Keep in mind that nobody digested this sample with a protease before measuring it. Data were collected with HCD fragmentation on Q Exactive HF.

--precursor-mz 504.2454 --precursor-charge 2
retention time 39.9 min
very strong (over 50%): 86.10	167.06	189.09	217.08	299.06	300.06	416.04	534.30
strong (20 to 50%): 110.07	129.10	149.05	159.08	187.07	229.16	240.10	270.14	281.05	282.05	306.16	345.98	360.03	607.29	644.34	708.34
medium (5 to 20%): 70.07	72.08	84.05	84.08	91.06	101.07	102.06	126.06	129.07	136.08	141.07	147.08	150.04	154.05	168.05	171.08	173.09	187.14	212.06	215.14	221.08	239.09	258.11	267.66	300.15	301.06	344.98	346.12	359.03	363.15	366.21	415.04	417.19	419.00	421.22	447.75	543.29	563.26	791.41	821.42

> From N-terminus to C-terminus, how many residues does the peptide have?
A total of 9 residues.

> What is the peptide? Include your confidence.
SEEQPAHPL
Probability correct: 0.98

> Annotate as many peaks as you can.
86.10 is imm. L/I | 189.09 is a(2) | 217.08 is b(2) | 534.30 is y(5) | 306.16 is PAH internal | 229.16 is y(2) | 110.07 is imm. H | 791.41 is y(7) | 366.21 is y(3) | 346.12 is b(3) | 102.06 is imm. E | 70.07 is imm. P | 267.66 is y(5)++ | 101.07 is imm. Q | 84.05 is imm. E-H2O
Another precursor seems to contribute: GEITGEVRM[+15.9949], 2+, precursor 504.25. Ions: 187.07 is b(2) | 300.15 is b(3) | 421.22 is y(3) | 607.29 is y(5) | 708.34 is y(6) | 821.42 is y(7)